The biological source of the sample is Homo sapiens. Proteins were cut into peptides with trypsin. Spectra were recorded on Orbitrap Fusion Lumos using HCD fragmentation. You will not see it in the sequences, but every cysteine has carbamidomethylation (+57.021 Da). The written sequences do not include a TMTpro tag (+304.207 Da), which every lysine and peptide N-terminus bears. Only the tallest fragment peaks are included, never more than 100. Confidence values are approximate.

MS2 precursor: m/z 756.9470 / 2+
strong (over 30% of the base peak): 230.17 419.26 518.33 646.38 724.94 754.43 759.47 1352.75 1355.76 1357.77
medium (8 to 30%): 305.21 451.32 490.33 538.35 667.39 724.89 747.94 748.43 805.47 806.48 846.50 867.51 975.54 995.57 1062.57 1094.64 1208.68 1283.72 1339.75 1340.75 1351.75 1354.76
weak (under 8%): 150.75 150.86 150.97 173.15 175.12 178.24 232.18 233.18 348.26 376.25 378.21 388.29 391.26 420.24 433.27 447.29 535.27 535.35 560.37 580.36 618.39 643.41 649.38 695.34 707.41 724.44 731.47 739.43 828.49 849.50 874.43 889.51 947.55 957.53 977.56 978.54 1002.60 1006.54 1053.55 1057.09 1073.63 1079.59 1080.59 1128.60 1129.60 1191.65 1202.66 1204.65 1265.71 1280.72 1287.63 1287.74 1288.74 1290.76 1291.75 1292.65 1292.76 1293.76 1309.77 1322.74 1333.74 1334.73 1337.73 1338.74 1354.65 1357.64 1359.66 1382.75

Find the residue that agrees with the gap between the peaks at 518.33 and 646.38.
Here the gap is 128.05, a match for glutamine (Q) with its residue mass of 128.06.

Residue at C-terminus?
Lysine (K).

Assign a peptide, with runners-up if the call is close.
NVQLSESK (confident)

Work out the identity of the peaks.
mz,ion
305.21,whole tag
391.26,a1
419.26,b1
451.32,y1
490.33,a2
518.33,b2
538.35,y2
618.39,a3
646.38,b3
649.38,y3-H2O
667.39,y3
731.47,a4
747.94,precursor-H2O++
748.43,precursor-NH3++
754.43,y4
759.47,b4
828.49,b5-H2O
846.50,b5
849.50,y5-H2O
867.51,y5
947.55,a6
957.53,b6-H2O
975.54,b6
977.56,y6-H2O
978.54,y6-NH3
995.57,y6
1062.57,b7
1094.64,y7

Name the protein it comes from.
Serine/threonine-protein kinase RIO1 (RIOK1, Q9BRS2), residues 292 to 299.

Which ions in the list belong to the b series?
b1, b2, b3, b4, b5, b6 and b7.

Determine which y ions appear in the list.
y1, y2, y3, y4, y5, y6 and y7.